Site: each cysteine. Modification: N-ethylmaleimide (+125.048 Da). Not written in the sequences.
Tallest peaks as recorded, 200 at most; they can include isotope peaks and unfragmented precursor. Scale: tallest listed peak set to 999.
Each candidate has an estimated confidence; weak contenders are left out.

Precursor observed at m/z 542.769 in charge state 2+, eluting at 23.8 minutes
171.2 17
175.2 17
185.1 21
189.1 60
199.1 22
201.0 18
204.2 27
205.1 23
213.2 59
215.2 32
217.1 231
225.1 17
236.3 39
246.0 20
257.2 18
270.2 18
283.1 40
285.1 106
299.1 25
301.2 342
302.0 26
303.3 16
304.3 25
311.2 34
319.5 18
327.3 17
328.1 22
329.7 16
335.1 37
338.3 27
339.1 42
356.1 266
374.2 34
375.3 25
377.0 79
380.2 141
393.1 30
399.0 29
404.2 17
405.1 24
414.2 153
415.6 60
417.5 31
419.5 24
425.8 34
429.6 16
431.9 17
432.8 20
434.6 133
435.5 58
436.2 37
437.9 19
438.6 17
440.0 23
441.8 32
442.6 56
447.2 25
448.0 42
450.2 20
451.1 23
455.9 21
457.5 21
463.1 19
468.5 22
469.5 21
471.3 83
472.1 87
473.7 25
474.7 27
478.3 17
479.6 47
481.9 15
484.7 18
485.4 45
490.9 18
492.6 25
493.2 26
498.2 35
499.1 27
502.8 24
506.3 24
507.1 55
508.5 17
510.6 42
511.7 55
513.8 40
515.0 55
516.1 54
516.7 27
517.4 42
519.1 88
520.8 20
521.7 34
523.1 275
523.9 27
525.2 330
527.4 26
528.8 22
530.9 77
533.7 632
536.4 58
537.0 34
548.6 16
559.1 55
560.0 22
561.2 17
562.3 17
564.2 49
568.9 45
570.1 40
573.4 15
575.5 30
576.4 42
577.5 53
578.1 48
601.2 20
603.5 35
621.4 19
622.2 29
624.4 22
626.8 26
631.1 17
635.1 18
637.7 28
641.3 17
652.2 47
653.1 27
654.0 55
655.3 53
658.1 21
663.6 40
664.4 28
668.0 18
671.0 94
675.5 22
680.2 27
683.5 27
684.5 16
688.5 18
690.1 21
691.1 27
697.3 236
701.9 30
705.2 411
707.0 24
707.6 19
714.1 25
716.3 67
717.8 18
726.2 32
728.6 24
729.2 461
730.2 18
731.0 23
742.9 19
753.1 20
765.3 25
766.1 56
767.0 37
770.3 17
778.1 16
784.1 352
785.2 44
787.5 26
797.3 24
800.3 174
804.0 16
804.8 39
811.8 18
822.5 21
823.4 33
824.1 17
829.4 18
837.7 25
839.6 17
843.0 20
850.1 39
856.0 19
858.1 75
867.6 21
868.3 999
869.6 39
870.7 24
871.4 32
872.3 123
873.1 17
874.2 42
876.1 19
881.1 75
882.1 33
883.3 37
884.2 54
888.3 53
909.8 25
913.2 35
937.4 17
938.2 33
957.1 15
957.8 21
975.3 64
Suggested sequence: SEYYQLPGK (99%)
Modifications: none
Matched intensity: 35%
Bonds covered: 4 of 8
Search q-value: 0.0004
Neutral mass: 1083.523 Da
Fragment ions:
* 301.2 = y3
* 414.2 = y4
* 705.2 = y6
* 868.3 = y7
* 434.6 = y7²⁺
* 217.1 = b2
* 380.2 = b3
* 671.0 = b5
* 784.1 = b6
* 525.2 = b4-H2O or y5-NH3
* 533.7 = precursor-H2O²⁺
* 785.2 = b6 iso1

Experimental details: Proteins were proteolysed with trypsin. Measured on Orbitrap Fusion Lumos (CID). Fragment masses are of low resolution, good to about 0.5 m/z.